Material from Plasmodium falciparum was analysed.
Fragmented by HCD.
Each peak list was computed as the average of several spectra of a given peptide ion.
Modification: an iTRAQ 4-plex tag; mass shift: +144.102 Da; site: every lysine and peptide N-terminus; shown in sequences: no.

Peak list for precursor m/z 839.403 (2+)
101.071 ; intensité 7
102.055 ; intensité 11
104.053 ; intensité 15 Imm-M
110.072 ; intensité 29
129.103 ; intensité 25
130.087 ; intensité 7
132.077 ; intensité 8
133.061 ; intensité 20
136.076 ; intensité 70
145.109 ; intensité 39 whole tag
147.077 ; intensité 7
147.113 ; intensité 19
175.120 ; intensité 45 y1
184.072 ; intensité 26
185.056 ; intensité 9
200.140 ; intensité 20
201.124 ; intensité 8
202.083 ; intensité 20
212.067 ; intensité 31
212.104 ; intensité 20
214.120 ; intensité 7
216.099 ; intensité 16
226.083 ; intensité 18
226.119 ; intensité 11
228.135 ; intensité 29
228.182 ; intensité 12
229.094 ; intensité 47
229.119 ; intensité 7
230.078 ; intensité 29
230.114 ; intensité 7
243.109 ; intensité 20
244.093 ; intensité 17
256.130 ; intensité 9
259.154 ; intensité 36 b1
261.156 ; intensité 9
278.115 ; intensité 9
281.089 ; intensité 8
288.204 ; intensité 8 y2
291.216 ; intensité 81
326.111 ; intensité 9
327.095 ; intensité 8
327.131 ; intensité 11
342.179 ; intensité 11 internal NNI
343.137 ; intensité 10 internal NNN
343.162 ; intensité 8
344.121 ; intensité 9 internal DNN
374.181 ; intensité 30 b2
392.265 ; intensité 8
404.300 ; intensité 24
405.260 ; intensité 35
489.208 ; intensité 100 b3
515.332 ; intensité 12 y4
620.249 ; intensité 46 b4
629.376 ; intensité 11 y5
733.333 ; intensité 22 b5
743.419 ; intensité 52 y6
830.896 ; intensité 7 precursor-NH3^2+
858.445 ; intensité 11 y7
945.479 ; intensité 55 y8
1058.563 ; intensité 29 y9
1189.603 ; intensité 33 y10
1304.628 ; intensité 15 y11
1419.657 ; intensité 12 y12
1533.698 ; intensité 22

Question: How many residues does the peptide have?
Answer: Residues: 13.

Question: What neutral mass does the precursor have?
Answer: Result 1676.791 Da; calc: (m/z − 1.00728) × 2.

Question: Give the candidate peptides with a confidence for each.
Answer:
* NDDMISDNNNIIR, confident, 99%

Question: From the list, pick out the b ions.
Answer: b1, b2, b3, b4 and b5.

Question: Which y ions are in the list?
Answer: y1, y2, y4, y5, y6, y7, y8, y9, y10, y11 and y12.

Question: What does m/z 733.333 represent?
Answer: Peak at m/z 733.333, assigned b5: the first 5 residues (NDDMI), charge 1+.